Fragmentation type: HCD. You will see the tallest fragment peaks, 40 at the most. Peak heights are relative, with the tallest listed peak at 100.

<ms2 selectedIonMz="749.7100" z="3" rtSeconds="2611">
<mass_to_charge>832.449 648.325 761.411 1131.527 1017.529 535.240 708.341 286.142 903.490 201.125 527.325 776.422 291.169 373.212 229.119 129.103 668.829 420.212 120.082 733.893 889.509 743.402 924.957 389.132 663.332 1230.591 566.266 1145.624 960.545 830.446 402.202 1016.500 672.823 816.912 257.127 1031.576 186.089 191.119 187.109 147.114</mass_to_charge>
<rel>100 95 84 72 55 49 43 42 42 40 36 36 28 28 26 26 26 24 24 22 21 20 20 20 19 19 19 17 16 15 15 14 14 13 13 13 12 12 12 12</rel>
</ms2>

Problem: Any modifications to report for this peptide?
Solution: The answer is no.

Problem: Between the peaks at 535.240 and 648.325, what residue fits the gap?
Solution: Gap 113.085: leucine or isoleucine (L/I), residue mass 113.084.

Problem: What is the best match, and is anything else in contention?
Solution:
1) KDLGLSESGEDVNAAILDESGK	very strong, 99%

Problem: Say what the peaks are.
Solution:
mz,ion
147.11,y1
291.17,y3
420.21,y4
535.24,y5
648.33,y6
761.41,y7
832.45,y8
903.49,y9
1017.53,y10
527.33,b5
743.40,b7
1016.50,b10
1131.53,b11
566.27,b11++
1230.59,b12
672.82,b13++
708.34,b14++
129.10,y1-H2O
187.11,y2-NH3
402.20,y4-H2O
186.09,internal-NA
201.13,internal-LS
229.12,internal-DL
257.13,internal-NAA
286.14,internal-DLG
389.13,internal-SGED

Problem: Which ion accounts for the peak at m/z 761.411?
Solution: For m/z 761.411, the assignment is y7: the last 7 residues (ILDESGK), charge 1+.